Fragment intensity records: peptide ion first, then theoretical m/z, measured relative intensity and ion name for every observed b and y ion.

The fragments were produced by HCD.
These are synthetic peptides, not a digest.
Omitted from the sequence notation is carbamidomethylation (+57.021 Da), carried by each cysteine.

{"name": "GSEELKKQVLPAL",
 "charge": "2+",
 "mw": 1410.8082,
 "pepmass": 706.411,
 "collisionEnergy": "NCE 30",
 "data": {"132.1019": [0.010, "y1"],"145.0608": [0.030, "b2"],"203.1390": [0.050, "y2"],"274.1034": [0.030, "b3"],"300.1918": [1.000, "y3"],"403.1460": [0.090, "b4"],"413.2758": [0.110, "y4"],"500.2771": [0.020, "b9^2"],"516.2300": [0.070, "b5"],"556.8192": [0.060, "b10^2"],"569.8633": [0.020, "y10^2"],"605.3455": [0.040, "b11^2"],"634.3846": [0.010, "y11^2"],"640.8641": [0.100, "b12^2"],"644.3250": [0.010, "b6"],"768.4978": [0.030, "y7"],"772.4199": [0.040, "b7"],"896.5928": [0.040, "y8"],"900.4785": [0.030, "b8"],"999.5469": [0.090, "b9"],"1009.6768": [0.020, "y9"],"1112.6310": [0.500, "b10"]}}

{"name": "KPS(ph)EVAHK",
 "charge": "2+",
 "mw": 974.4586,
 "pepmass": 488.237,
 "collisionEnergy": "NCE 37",
 "data": {"147.1128": [0.746, "y1"],"226.1550": [1.000, "b2"],"284.1717": [0.508, "y2"],"355.2088": [0.224, "y3"],"415.1838": [0.119, "b7^2"],"424.1891": [0.119, "y7^2"],"454.2773": [0.105, "y4"],"583.3198": [0.105, "y5"],"692.3015": [0.298, "b6"],"829.3604": [0.090, "b7"],"847.3710": [0.090, "y7"]}}

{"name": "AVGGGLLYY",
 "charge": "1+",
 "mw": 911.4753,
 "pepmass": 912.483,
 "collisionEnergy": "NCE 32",
 "data": {"171.1128": [0.120, "b2"],"182.0812": [0.040, "y1"],"228.1343": [0.250, "b3"],"285.1557": [0.970, "b4"],"342.1772": [0.380, "b5"],"345.1445": [0.380, "y2"],"455.2613": [1.000, "b6"],"458.2286": [0.030, "y3"],"568.3453": [0.220, "b7"],"731.4086": [0.030, "b8"]}}

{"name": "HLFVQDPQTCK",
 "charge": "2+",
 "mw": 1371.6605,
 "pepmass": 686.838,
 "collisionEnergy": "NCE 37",
 "data": {"147.1128": [0.120, "y1"],"251.1503": [0.950, "b2"],"307.1435": [0.270, "y2"],"398.2187": [0.180, "b3"],"408.1911": [0.370, "y3"],"497.2871": [0.130, "b4"],"536.2497": [0.040, "y4"],"625.3456": [0.050, "b5"],"633.3025": [1.000, "y5"],"740.3726": [0.210, "b6"],"748.3294": [0.070, "y6"],"837.4254": [0.010, "b7"],"876.3880": [0.040, "y7"],"965.4839": [0.020, "b8"],"975.4564": [0.080, "y8"],"1122.5248": [0.100, "y9"],"1235.6089": [0.030, "y10"]}}

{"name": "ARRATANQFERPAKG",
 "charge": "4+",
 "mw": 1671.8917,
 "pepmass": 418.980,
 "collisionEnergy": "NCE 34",
 "data": {"186.6157": [0.010, "y4^2"],"192.6269": [0.090, "b3^2"],"204.1343": [0.120, "y2"],"228.1455": [0.040, "b2"],"247.8087": [0.020, "b7^3"],"264.6663": [0.060, "y5^2"],"275.1714": [0.040, "y3"],"278.6693": [0.090, "b5^2"],"290.4949": [0.010, "b8^3"],"314.1879": [0.180, "b6^2"],"329.1876": [0.020, "y6^2"],"371.2094": [1.000, "b7^2"],"372.2242": [0.160, "y4"],"402.7218": [0.050, "y7^2"],"434.5656": [0.380, "b11^3"],"435.2386": [0.880, "b8^2"],"466.9165": [0.250, "b12^3"],"490.5955": [0.700, "b13^3"],"508.7729": [0.100, "b9^2"],"523.7725": [0.040, "y9^2"],"528.3253": [0.070, "y5"],"533.2938": [0.170, "b14^3"],"559.2911": [0.090, "y10^2"],"573.2941": [0.200, "b10^2"],"627.3685": [0.020, "b6"],"657.3679": [0.130, "y6"],"699.8711": [0.040, "b12^2"],"741.4114": [0.020, "b7"],"804.4363": [0.090, "y7"]}}

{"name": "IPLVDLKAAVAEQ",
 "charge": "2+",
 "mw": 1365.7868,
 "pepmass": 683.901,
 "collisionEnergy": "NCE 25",
 "data": {"147.0764": [0.434, "y1"],"211.1441": [0.264, "b2"],"276.1190": [0.170, "y2"],"324.2282": [0.189, "b3"],"347.1561": [0.189, "y3"],"423.2966": [0.132, "b4"],"446.2245": [0.076, "y4"],"538.3235": [0.094, "b5"],"610.8661": [0.208, "b12^2"],"627.3586": [1.000, "y12^2"],"651.4076": [0.189, "b6"],"829.4778": [0.132, "y8"],"850.5397": [0.076, "b8"],"921.5768": [0.113, "b9"],"944.5048": [0.245, "y9"],"1020.6452": [0.226, "b10"],"1043.5731": [0.245, "y10"],"1091.6823": [0.226, "b11"],"1156.6572": [0.189, "y11"],"1220.7249": [0.189, "b12"]}}